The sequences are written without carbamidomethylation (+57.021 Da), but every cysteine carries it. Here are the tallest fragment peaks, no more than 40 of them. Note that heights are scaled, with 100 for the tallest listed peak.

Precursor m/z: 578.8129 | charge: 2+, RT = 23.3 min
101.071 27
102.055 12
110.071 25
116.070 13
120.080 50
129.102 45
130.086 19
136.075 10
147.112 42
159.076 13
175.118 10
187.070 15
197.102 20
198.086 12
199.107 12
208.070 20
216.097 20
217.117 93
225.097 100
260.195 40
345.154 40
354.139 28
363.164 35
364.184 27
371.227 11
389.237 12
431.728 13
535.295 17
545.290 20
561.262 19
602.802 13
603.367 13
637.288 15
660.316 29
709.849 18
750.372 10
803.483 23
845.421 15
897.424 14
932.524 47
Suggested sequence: SHETVTIELK (prob. 0.99)
Modified residues: none; Explained intensity: 49%; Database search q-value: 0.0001; From protein: Small nuclear ribonucleoprotein Sm D1 (LOC116300581, A0A6P8ICK4); Position in protein: 11-20; Cleavage: one end was not made by the enzyme; Residues whose order the peaks leave open: T4-V5, T6-I7
Identified fragments: y1 +K = 147.11, y2 +L = 260.20, y3 +E = 389.24, y5 +TI = 603.37, y7 +TV = 803.48, y8 +E = 932.52, y9^2+ +H = 535.30, b2 +SH = 225.10, b3 +E = 354.14, b8 = 897.42, y1-H2O = 129.10, y1-NH3 = 130.09, y3-H2O = 371.23, b6-H2O = 637.29, b7-H2O = 750.37, a2 = 197.10, imm. E = 102.06, imm. H = 110.07

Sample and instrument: Taxonomy: Actinia fragacea. Sample details: extract: SDT buffer protein extract, trypsin digest. Proteins were subjected to digestion with trypsin. Tandem mass spectra were obtained on Q Exactive HF by means of HCD fragmentation.